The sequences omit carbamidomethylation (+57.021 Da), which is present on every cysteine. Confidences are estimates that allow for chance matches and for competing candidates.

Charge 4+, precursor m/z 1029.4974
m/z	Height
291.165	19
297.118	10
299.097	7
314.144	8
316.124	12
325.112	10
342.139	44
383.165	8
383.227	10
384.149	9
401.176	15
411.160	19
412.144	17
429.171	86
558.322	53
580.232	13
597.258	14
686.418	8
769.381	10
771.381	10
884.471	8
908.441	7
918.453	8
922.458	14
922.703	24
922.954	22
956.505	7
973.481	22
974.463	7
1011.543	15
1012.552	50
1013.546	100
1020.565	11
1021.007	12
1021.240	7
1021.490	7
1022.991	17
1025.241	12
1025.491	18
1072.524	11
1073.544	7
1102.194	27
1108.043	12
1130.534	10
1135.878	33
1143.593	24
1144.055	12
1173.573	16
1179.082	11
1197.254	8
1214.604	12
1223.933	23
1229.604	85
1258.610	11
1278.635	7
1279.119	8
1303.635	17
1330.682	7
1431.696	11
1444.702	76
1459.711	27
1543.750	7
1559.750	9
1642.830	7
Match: [Acetyl]-ANNSPALTGNSQPQHQAAAAVTQQQQQCGGGGGATKPAVSGK 99%
Mods: acetylation on the N-terminus
From protein: Pre-mRNA-splicing factor 38B (Prpf38b, Q80SY5)
Residues: 2-43
Marked peaks:
y3 291.165
a3 314.144
int NNS 316.124
b3-NH3 325.112
b3 342.139
int PALT 383.227
a4 401.176
b4-H2O 411.160
b4-NH3 412.144
b4 429.171
y6 558.322
b6-NH3 580.232
b6 597.258
y7 686.418
y19 2+ 908.441
y30 3+ 973.481
y12-H2O 1011.543
y21 2+ 1022.991
p-NH3 4+ 1025.241
p-NH3 4+ isotope 1025.491
y22 2+ 1072.524
y34 3+ 1102.194
y23 2+ 1108.043
y35 3+ 1135.878
y36 3+ 1173.573
y25 2+ 1179.082
y37 3+ 1197.254
y38 3+ 1229.604
y39 3+ 1258.610
y15 1303.635
y16 1431.696
y30 2+ 1459.711

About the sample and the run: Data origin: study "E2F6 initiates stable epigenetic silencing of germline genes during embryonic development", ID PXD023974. The material is from Mus musculus. Conditions of this sample: strain: E14TG2a embryonic stem cells; material: nuclear extract; genotype: 3xHA-E2F6 expressing; treatment: anti-HA immunoprecipitation. Instrument | Q Exactive Plus.